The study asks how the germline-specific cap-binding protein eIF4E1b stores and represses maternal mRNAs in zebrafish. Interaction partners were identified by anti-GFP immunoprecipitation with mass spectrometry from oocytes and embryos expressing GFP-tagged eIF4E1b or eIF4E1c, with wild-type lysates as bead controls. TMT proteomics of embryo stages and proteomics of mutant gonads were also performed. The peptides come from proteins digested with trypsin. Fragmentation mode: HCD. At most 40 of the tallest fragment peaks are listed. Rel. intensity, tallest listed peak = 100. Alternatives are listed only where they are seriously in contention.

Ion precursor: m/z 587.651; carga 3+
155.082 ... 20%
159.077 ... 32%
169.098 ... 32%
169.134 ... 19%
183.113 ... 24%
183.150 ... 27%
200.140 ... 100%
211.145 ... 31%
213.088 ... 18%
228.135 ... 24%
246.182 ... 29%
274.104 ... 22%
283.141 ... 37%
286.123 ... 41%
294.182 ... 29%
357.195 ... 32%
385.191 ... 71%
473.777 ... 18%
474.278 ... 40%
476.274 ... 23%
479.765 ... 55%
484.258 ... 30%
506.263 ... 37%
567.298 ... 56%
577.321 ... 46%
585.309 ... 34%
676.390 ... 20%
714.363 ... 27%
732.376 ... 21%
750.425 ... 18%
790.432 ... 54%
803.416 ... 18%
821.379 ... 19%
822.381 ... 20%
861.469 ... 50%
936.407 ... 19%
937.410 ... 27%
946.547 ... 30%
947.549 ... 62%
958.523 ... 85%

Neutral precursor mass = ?
Taking the proton mass 1.00728 off the m/z and then multiplying by 3 gives 1759.931 Da.

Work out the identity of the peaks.
958.523: y9+, 385.191: b4+, 567.298: b6-H2O+, 479.765: y9++, 790.432: y7+, 861.469: y8+, 577.321: y5+, 286.123: b3+, 283.141: int. PAN, 585.309: b6+, 357.195: a4+, 169.098: int. AP, 484.258: b5+, 246.182: y2+, 714.363: b7-H2O+, 476.274: y4+, 732.376: b7+, 155.082: b2+, 676.390: y6+, 803.416: b8+

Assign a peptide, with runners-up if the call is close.
PGMVVTFAPANVTTEVK
Certainty: high
Other possibilities: none found